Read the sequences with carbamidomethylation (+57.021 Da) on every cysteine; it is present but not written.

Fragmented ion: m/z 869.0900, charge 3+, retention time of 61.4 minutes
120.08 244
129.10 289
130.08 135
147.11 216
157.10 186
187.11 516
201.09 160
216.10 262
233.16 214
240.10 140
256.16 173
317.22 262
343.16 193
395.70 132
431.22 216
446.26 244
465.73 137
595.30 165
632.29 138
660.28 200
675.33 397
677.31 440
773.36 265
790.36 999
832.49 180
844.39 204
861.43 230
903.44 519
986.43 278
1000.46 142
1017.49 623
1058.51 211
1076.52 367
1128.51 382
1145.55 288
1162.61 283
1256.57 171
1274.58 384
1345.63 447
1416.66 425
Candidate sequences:
  LFNCAALASQIAAEQNLDNDEGLK	near certain
Cleavages seen: 14 of 23 | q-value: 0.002 | Species: Homo sapiens | Measured neutral mass: 2604.248 Da | Order not shown by the fragments: L1-A6, L7-A8, S9-Q10, N19-D20, G22-L23
Marked peaks: 120.08 is F immonium, 129.10 is y1-H2O, 130.08 is y1-NH3, 147.11 is y1, 201.09 is internal AE, 216.10 is internal SQ, 233.16 is a2, 256.16 is internal AAL, 317.22 is y3, 343.16 is internal NLD, 446.26 is y4, 660.28 is b6-NH3, 675.33 is y6, 677.31 is b6, 773.36 is b7-NH3, 790.36 is y7, 844.39 is b8-NH3, 861.43 is b8, 903.44 is y8, 1000.46 is y9-NH3, 1017.49 is y9, 1058.51 is b10-H2O, 1076.52 is b10, 1128.51 is y10-NH3, 1145.55 is y10, 1256.57 is y11-H2O, 1274.58 is y11, 1345.63 is y12, 1416.66 is y13

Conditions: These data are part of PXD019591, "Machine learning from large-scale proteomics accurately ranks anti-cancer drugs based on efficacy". Sample species: Homo sapiens. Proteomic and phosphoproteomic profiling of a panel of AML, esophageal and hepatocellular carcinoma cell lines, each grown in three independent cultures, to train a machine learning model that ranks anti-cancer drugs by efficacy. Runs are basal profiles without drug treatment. Sample conditions: material: cancer cell line. The protein sample was treated with trypsin for digestion. MS/MS acquired on Q Exactive Plus.